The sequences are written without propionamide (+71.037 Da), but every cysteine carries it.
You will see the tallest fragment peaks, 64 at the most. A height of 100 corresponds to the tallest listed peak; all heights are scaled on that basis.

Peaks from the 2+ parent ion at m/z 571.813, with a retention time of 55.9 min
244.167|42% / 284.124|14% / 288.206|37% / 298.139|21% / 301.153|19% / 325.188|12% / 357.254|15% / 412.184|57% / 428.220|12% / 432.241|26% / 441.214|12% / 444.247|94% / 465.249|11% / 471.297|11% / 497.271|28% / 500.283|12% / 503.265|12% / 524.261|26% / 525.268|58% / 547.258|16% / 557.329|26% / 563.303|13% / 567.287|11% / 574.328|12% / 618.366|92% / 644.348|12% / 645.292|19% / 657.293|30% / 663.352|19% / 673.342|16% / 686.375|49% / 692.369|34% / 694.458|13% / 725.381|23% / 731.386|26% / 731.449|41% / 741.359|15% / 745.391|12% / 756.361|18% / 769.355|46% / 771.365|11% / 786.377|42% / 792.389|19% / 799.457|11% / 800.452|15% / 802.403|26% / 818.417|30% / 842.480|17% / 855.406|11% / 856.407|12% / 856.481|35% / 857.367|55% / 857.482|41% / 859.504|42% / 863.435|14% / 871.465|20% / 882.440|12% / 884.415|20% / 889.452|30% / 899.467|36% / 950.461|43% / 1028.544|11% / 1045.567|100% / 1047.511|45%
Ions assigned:
- 1045.567: y9
- 618.366: y5
- 525.268: b5
- 412.184: b4
- 769.355: b7-NH3
- 859.504: y7
- 786.377: b7
- 244.167: y2
- 731.449: y6
- 899.467: b8
- 497.271: a5
- 871.465: a8
- 842.480: y7-NH3
- 357.254: y3
- 284.124: b3
- 563.303: parent-NH3++
- 882.440: b8-NH3
- 503.265: int(QIFN)
- 325.188: int(NLP)
- 1028.544: y9-NH3
- 471.297: y4
Proposed sequence: PGEQIFNLPK 99%
Chemical formula: C53H83N13O15
Theoretical neutral mass: 1141.6132 Da
Explained intensity: 41%
Cleavages seen: 7 of 9
Protein match: Microtubule-associated protein RP/EB family member 2 (MAPRE2, Q15555)
Residues: 184-193
Precursor neutral mass: 1141.611 Da
Cleavage: one end was not made by the enzyme
Order not fixed by the main ion series: G2-E3, P9-K10

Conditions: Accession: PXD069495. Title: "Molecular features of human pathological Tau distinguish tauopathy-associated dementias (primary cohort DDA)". Taxonomy: Homo sapiens. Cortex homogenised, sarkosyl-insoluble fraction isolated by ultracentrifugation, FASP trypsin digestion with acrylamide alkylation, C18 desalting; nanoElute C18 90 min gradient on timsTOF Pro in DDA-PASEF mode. The proteins had been digested by trypsin. The measurements were made on timsTOF Pro.